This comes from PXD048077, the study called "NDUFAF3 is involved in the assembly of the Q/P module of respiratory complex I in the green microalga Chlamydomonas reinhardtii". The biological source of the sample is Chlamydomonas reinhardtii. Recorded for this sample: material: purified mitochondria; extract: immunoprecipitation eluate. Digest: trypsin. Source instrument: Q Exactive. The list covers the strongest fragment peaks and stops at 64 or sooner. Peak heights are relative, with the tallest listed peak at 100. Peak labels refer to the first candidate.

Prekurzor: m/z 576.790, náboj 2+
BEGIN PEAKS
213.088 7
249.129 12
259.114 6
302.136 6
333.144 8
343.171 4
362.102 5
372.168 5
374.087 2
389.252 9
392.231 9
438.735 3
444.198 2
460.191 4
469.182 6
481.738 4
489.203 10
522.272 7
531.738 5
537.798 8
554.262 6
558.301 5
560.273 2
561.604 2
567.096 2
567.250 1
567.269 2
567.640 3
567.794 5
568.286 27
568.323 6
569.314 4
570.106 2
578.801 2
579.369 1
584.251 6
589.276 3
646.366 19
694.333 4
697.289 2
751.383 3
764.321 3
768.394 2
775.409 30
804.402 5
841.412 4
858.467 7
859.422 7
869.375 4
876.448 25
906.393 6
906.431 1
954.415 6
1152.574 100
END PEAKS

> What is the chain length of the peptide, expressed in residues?
9 residues long.

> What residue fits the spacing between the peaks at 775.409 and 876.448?
With a residue mass of 101.048, threonine (T) matches the gap of 101.039.

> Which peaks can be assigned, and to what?
389.252	y3 +NKK
646.366	y5 +AW
775.409	y6 +E
876.448	y7 +T
438.735	y7²⁺
764.321	b6
558.301	y4-NH3
859.422	y7-NH3
489.203	b4-H2O
1152.574	precursor
302.136	internal TEA
372.168	internal AWN

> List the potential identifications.
EFTEAWNKK, 95%